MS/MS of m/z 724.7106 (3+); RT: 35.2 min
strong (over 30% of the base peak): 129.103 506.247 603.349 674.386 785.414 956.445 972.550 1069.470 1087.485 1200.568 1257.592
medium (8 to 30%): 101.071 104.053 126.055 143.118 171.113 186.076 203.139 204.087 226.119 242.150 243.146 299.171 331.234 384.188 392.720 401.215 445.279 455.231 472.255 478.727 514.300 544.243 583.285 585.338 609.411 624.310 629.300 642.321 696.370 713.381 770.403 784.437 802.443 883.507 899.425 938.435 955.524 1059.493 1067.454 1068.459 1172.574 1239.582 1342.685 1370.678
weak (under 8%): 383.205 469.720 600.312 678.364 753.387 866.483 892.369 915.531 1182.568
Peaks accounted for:
- 101.071: imm(Q)
- 104.053: imm(M)
- 143.118: internal IG-CO
- 171.113: internal IG
- 203.139: y2+
- 242.150: internal QL
- 243.146: internal NK
- 299.171: internal GLQ
- 331.234: y3+
- 392.720: y8-H2O++
- 401.215: internal GTNK
- 445.279: y4+
- 469.720: b9-H2O++
- 478.727: b9++
- 544.243: b10++
- 585.338: y6-H2O+
- 603.349: y6+
- 624.310: b5-H2O+
- 629.300: b12++
- 642.321: b5+
- 674.386: y7+
- 784.437: y8-H2O+
- 785.414: y8-NH3+
- 802.443: y8+
- 899.425: b8+
- 915.531: y9+
- 938.435: b9-H2O+
- 955.524: y10-NH3+
- 956.445: b9+
- 972.550: y10+
- 1059.493: a10+
- 1069.470: b10-H2O+
- 1087.485: b10+
- 1172.574: a11+
- 1182.568: b11-H2O+
- 1200.568: b11+
- 1239.582: b12-H2O+
- 1257.592: b12+
- 1342.685: a13+
- 1370.678: b13+
Match: EDQLRAGEGMIGLQAGTNKLA
Confidence in the match: secure
Competing matches: nothing close
Modifications: none
Elemental formula: C90H154N28O32S
Cleavages seen: 12 of 20

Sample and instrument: organism=Diaphorina citri. Peptides extracted with phenol, chloroform/methanol or TCA/acetone methods, separated by centrifugal ultrafiltration, desalted, and analysed by high-resolution LC-MS/MS on an Orbitrap Fusion Lumos. Proteolytic digestion was not part of the sample preparation. Run on Orbitrap Fusion Lumos.